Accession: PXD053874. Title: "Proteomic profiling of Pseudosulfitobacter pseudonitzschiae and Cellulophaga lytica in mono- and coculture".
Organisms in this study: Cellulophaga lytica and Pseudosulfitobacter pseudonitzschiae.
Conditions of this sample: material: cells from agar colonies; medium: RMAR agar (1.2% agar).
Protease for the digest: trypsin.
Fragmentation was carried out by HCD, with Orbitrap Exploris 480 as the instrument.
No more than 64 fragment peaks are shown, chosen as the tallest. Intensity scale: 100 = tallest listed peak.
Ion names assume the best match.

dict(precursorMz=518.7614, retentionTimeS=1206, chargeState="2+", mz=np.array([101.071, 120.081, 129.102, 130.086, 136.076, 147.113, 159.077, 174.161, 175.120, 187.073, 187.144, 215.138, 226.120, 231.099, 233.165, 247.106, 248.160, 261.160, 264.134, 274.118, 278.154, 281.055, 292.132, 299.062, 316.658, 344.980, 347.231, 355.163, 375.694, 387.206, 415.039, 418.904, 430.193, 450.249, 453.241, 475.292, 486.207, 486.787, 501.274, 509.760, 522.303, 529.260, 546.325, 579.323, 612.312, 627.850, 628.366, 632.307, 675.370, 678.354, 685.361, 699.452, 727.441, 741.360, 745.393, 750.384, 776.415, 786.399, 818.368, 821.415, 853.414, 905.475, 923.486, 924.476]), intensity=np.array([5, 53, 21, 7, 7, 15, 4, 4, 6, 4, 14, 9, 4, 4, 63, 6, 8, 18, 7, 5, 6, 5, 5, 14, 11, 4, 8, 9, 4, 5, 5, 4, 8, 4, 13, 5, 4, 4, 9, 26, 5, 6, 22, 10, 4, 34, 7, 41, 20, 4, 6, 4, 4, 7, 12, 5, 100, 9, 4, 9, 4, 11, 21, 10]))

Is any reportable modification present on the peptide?
No, there is none to report.

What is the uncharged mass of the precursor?
The neutral mass is 1035.508 Da, from (m/z − 1.00728) × 2.

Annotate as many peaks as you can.
147.113 (y1); 278.154 (y2); 632.307 (y5); 316.658 (y5++); 745.393 (y6); 292.132 (b2); 129.102 (y1-H2O); 130.086 (y1-NH3); 274.118 (b2-H2O); 387.206 (b3-H2O); 612.312 (b5-H2O); 741.360 (b6-H2O); 101.071 (a1); 264.134 (a2); 509.760 (prec-H2O++); 355.163 (PQE internal); 136.076 (immonium Y)

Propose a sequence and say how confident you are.
#1 QYLPQEMK (99%)
Probably mixed in: LFTEAQVTK, 2+, precursor 518.79. Ions: 248.160 (y2); 261.160 (b2); 347.231 (y3); 475.292 (y4); 546.325 (y5); 675.370 (y6); 776.415 (y7); 923.486 (y8)